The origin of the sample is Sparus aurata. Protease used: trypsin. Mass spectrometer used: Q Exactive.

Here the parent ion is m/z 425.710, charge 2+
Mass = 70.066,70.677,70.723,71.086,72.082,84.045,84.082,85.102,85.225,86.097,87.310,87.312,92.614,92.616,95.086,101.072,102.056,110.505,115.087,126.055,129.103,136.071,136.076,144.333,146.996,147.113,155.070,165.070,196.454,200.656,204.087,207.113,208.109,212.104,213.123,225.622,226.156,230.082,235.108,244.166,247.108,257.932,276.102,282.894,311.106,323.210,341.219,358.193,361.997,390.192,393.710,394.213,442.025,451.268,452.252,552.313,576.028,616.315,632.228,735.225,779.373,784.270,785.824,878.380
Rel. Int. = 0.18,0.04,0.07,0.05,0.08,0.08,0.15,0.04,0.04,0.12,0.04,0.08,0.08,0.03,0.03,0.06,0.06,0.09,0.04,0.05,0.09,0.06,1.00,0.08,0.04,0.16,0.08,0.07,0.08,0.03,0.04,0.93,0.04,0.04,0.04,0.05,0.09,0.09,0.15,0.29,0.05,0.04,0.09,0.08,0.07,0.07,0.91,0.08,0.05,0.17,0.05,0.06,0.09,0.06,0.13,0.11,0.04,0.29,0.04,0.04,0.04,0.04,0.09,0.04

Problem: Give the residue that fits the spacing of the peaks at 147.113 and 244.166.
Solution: Subtraction gives 97.053, which matches the residue mass of proline (P) (97.053).

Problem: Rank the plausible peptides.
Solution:
  AYM[Oxidation]QPPK - very high, 99%

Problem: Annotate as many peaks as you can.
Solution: 136.076 is immonium Y, 207.113 is a2, 341.219 is y3, 616.315 is y5, 244.166 is y2, 70.066 is immonium P, 390.192 is y6^2, 147.113 is y1, 84.082 is immonium K-NH3, 235.108 is b2, 452.252 is y4-NH3, 552.313 is y5-CH4SO, 129.103 is y1-H2O, 276.102 is internal M[Oxidation]Q, 226.156 is y2-H2O, 358.193 is y6-CH4SO^2, 84.045 is immonium Q-NH3, 323.210 is y3-H2O, 311.106 is internal YM[Oxidation], 101.072 is immonium Q, 451.268 is y4-H2O, 393.710 is parent-CH4SO^2, 779.373 is y6

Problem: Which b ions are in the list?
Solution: b2.